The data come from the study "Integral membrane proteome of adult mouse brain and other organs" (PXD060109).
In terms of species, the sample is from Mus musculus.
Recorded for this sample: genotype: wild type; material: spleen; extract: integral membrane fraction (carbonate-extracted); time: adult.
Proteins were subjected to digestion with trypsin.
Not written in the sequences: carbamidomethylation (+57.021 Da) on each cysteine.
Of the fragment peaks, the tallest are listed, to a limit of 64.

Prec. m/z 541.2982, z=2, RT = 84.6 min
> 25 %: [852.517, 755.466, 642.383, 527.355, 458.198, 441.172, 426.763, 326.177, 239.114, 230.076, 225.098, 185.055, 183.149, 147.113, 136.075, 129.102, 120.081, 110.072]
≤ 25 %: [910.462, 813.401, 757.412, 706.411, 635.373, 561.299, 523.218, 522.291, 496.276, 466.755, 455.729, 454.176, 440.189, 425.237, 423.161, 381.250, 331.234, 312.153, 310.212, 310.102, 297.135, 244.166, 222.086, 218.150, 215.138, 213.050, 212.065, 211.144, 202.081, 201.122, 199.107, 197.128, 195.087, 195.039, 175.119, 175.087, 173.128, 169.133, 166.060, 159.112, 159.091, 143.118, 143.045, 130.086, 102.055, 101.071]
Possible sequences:
1. DNPLDPVLAK | 99%
Modified residues: none; Calculated monoisotopic mass: 1080.5815 Da; Precursor error: +0.3 ppm; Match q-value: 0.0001; From protein: Leucine-rich repeat-containing protein 59 (Lrrc59, Q922Q8); Precursor neutral mass: 1080.582 Da; Residues the ladder does not order: D1-N2, P6-V7
Assigned peaks:
y1-H2O 129.102
y1-NH3 130.086
y1 147.113
y2-NH3 201.122
a2 202.081
b2-H2O 212.065
b2-NH3 213.050
y2 218.150
b2 230.076
b3-NH3 310.102
int. PVL 310.212
int. DPV 312.153
y3 331.234
int. PVLA 381.250
int. LDPV 425.237
y8^2+ 426.763
int. PLDPV 522.291
y5 527.355
int. PLDPVL 635.373
y6 642.383
y7 755.466
y8 852.517